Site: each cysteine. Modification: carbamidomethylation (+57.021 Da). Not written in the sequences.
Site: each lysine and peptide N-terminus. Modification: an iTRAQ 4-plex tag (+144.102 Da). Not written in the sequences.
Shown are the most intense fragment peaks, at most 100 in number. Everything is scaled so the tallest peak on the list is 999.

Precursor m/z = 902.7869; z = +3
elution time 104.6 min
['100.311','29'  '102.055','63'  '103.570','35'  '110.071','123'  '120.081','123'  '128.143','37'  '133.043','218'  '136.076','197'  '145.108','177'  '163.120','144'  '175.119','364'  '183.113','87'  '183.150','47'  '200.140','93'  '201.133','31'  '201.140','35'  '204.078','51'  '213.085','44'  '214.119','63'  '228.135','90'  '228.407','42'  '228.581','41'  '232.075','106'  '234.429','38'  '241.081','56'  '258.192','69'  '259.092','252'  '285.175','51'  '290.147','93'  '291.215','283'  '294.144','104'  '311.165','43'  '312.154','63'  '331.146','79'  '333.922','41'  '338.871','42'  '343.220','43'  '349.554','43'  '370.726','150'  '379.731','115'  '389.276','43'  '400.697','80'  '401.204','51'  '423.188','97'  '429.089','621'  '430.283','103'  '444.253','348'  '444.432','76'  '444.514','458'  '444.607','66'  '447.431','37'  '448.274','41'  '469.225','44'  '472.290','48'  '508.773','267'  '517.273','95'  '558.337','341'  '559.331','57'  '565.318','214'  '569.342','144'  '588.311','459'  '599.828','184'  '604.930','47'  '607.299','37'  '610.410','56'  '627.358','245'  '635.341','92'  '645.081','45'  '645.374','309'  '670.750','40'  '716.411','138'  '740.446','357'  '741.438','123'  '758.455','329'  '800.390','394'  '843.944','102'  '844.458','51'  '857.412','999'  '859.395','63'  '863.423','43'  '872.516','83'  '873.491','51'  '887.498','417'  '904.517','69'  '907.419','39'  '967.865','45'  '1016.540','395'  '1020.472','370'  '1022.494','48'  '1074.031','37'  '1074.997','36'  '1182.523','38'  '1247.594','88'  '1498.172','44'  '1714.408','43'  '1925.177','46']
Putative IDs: {"ITAQSIEELCAVNLYGPDAQVDR": 0.99}
PTMs: only the fixed ones
Error: -2.3 ppm
Share of listed intensity explained: 54%
Cleavages seen: 15 of 22
Protein match: DNA-dependent protein kinase catalytic subunit (PRKDC, P78527)
Position in protein: 1423-1445
Order not shown by the fragments: T2-A3, L9-V12, N13-L14, P17-D18, Q20-V21
Interpreted peaks: [(175.12, "y1"), (290.15, "y2"), (517.27, "y4"), (588.31, "y5"), (800.39, "y7"), (400.70, "y7 2+"), (857.41, "y8"), (1020.47, "y9"), (1247.59, "y11"), (258.19, "b1"), (430.28, "b3"), (558.34, "b4"), (645.37, "b5"), (758.46, "b6"), (887.50, "b7"), (1016.54, "b8"), (1022.49, "y18-H2O 2+"), (627.36, "b5-H2O"), (740.45, "b6-H2O"), (200.14, "int(NL-CO)"), (213.09, "int(PD)"), (214.12, "int(VN)"), (228.14, "int(NL)"), (232.08, "int(CA)"), (241.08, "int(EE-H2O)"), (259.09, "int(EE)"), (331.15, "int(CAV)"), (102.06, "immonium E"), (133.04, "immonium C(cam)"), (136.08, "immonium Y"), (145.11, "intact tag")]

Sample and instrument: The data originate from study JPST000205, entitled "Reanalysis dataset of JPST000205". The sample was taken from Homo sapiens. Quantitative proteomics comparing a metastatic clone of the colorectal cancer cell line HCT116 with its non-metastatic parent clone. Samples were iTRAQ 4-plex labelled (metastatic: 116/117. Conditions of this sample: strain: HCT116; material: cells; health: colorectal cancer; itraq mix: metastatic clone (116, 117) vs non-metastatic parent clone (114, 115). The protease used was trypsin. Acquired on LTQ Orbitrap Velos.